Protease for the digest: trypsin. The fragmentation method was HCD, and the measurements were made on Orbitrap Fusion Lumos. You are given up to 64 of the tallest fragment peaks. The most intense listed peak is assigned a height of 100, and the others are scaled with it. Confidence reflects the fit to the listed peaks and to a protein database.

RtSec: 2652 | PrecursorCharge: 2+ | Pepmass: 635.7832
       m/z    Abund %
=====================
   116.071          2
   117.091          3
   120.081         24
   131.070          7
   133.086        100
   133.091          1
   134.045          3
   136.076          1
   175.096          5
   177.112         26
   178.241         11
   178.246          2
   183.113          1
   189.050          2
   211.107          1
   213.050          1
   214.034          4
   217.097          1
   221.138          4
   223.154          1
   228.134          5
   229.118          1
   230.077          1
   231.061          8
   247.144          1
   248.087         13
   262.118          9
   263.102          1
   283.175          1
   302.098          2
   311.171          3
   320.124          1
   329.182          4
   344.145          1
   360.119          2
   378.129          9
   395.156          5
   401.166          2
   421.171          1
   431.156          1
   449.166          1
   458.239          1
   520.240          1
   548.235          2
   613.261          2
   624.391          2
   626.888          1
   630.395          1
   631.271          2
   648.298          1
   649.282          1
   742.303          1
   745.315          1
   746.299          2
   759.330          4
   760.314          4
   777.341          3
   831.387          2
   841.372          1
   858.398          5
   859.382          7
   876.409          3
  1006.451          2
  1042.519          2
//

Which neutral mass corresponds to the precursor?
It comes to 1269.552 Da, via (m/z − 1.00728) × 2.

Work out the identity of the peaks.
134.045 y(1) | 248.087 y(2) | 395.156 y(3) | 228.134 b(2) | 329.182 b(3) | 648.298 b(6) | 777.341 b(7) | 876.409 b(8) | 230.077 y(2)-18 | 231.061 y(2)-17 | 378.129 y(3)-17 | 211.107 b(2)-17 | 311.171 b(3)-18 | 458.239 b(4)-18 | 631.271 b(6)-17 | 759.330 b(7)-18 | 760.314 b(7)-17 | 858.398 b(8)-18 | 859.382 b(8)-17 | 1006.451 b(9)-17 | 302.098 int(GDE) | 320.124 int(FGD) | 344.145 int(DEV) | 401.166 int(GDEV) | 421.171 int(TFGD) | 449.166 int(FGDE) | 120.081 Imm-F

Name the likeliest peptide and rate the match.
LNTFGDEVFND
Conf.: confident

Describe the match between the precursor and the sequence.
We calculate m/z 635.7829, so the error is +0.4 ppm.

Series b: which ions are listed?
b2, b3, b6, b7 and b8.